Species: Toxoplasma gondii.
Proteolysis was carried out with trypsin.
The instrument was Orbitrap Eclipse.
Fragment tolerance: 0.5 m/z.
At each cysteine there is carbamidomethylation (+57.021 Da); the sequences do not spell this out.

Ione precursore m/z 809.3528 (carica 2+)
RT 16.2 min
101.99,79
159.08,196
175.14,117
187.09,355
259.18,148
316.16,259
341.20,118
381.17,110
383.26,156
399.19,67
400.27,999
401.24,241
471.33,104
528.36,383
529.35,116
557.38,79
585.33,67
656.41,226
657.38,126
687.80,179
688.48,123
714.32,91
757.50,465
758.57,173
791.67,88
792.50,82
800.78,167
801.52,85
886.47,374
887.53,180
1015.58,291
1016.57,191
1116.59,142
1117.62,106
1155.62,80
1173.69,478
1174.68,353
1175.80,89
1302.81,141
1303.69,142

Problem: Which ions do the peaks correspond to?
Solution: y4 400.27; y12 1173.69; y8 757.50; y6 528.36; y9 886.47; b2 187.09; y12 M+1 1174.68; y10 1015.58; b3 316.16; y4 M+1 401.24; y7 656.41; a2 159.08; y10 M+1 1016.57; y9 M+1 887.53; y8 M+1 758.57; y4-NH3 383.26; y11 1116.59; y13 M+1 1303.69; y13 1302.81; y7 M+1 657.38; y1 175.14; y6 M+1 529.35; y11 M+1 1117.62; y5 471.33; b7-H2O 714.32; y12-H2O 1155.62; b6-H2O 585.33

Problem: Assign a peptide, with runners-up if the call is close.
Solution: DAEEGTEETQGAPGAR 0.99

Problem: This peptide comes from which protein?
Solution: NLI interacting factor family phosphatase (TGRH88_036460, A0A7J6K769), residues 1203 to 1218.

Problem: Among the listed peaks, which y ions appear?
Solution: y1, y4, y5, y6, y7, y8, y9, y10, y11, y12 and y13.

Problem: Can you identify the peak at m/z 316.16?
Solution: That's b3 at m/z 316.16, in other words the first 3 residues (DAE), charge 1+.

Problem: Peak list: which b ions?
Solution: b2 and b3.